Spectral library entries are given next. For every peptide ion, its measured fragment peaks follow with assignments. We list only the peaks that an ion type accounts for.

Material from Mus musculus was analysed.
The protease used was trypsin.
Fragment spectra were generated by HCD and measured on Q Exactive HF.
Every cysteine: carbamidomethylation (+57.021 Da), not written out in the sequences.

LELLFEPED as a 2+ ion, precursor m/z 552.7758
102.0546 27 immonium E
116.0334 4 y1-H2O
120.0801 46 immonium F
134.0437 33 y1
199.1064 44 int(EP-CO)
199.1790 9 int(LL-CO)
209.0904 15 int(EP-H2O)
215.1376 36 a2
227.1008 65 int(EP)
227.1732 20 int(LL)
233.1626 17 int(LF-CO)
243.1322 100 b2
245.0748 48 y2-H2O
249.1209 3 int(FE-CO)
261.1580 21 int(LF)
263.0853 17 y2
277.1158 20 int(FE)
338.2045 3 b3-H2O
342.1271 18 y3-H2O
356.2151 47 b3
360.1372 60 y3
374.2414 10 int(LLF)
390.1996 18 int(LFE)
469.2960 5 b4
503.2836 14 int(ELLF)
ID confidence: secure, 99%